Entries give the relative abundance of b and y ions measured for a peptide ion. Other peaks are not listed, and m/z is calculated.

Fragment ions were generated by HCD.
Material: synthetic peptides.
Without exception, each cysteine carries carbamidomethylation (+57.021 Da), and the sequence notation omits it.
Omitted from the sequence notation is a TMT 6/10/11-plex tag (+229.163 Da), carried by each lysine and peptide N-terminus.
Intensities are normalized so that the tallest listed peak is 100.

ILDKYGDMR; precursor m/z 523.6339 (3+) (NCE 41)
175.119 | 25 (y1)
306.159 | 100 (y2)
343.254 | 12 (b1)
456.338 | 5 (b2)
464.815 | 7 (b4²⁺)
478.208 | 1 (y4)
499.768 | 4 (y6²⁺)
546.347 | 2 (b5²⁺)
571.365 | 18 (b3)
574.858 | 3 (b6²⁺)
613.824 | 2 (y8²⁺)
632.371 | 24 (b7²⁺)
641.271 | 2 (y5)
697.891 | 2 (b8²⁺)

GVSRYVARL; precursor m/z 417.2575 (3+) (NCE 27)
132.102 | 15 (y1)
229.658 | 4 (y4²⁺)
287.192 | 6 (b1)
288.203 | 5 (y2)
311.190 | 10 (y5²⁺)
315.200 | 100 (b4²⁺)
359.240 | 63 (y3)
386.260 | 59 (b2)
389.240 | 5 (y6²⁺)
396.732 | 16 (b5²⁺)
446.266 | 37 (b6²⁺)
458.309 | 62 (y4)
473.292 | 22 (b3)
481.785 | 46 (b7²⁺)
482.290 | 28 (y8²⁺)
621.372 | 64 (y5)

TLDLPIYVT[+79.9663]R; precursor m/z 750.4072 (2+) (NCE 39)
175.119 | 25 (y1)
331.218 | 24 (b1)
444.302 | 12 (b2)
559.329 | 100 (b3)
672.413 | 60 (b4)
769.466 | 15 (b5)
882.550 | 23 (b6)
1045.613 | 9 (b7)

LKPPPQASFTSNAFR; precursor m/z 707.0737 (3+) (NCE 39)
175.119 | 21 (y1)
322.187 | 4 (y2)
343.254 | 32 (b1)
350.760 | 100 (b2²⁺)
393.224 | 6 (y3)
399.286 | 47 (b3²⁺)
447.812 | 8 (b4²⁺)
507.267 | 5 (y4)
560.368 | 41 (b6²⁺)
594.299 | 9 (y5)
595.887 | 20 (b7²⁺)
613.302 | 9 (y11²⁺)
639.403 | 18 (b8²⁺)
661.828 | 26 (y12²⁺)
695.347 | 18 (y6)
700.512 | 40 (b2)
710.354 | 14 (y13²⁺)
712.937 | 3 (b9²⁺)
763.461 | 4 (b10²⁺)
797.565 | 2 (b3)
842.416 | 14 (y7)
863.998 | 1 (b12²⁺)
888.983 | 7 (y14²⁺)
899.517 | 2 (b13²⁺)
929.448 | 22 (y8)
973.051 | 2 (b14²⁺)
1000.485 | 28 (y9)
1128.543 | 11 (y10)
1225.596 | 29 (y11)
1322.649 | 15 (y12)
1419.702 | 23 (y13)

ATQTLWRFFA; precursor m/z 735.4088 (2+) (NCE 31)
237.123 | 35 (y2)
301.207 | 86 (b1)
384.192 | 11 (y3)
402.255 | 27 (b2)
530.314 | 36 (b3)
540.293 | 18 (y4)
543.817 | 57 (b7²⁺)
617.351 | 23 (b8²⁺)
631.361 | 33 (b4)
690.885 | 13 (b9²⁺)
726.372 | 14 (y5)
744.445 | 100 (b5)
930.525 | 15 (b6)
940.504 | 12 (y7)
1169.610 | 11 (y9)

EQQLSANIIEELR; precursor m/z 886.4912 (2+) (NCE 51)
175.119 | 100 (y1)
288.203 | 56 (y2)
359.213 | 95 (b1)
417.246 | 11 (y3)
487.271 | 76 (b2)
546.288 | 4 (y4)
615.330 | 92 (b3)
659.372 | 4 (y5)
728.414 | 30 (b4)
772.456 | 3 (y6)
815.446 | 33 (b5)
886.483 | 14 (b6)
957.536 | 2 (y8)
1000.526 | 20 (b7)
1044.568 | 2 (y9)

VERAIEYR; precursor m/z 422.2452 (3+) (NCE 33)
175.119 | 30 (y1)
290.658 | 2 (y4²⁺)
307.695 | 31 (b3²⁺)
329.239 | 19 (b1)
338.182 | 98 (y2)
343.213 | 11 (b4²⁺)
399.755 | 16 (b5²⁺)
404.227 | 24 (y6²⁺)
458.281 | 26 (b2)
464.277 | 100 (b6²⁺)
467.225 | 48 (y3)
468.749 | 9 (y7²⁺)
545.808 | 20 (b7²⁺)
580.309 | 25 (y4)
651.346 | 26 (y5)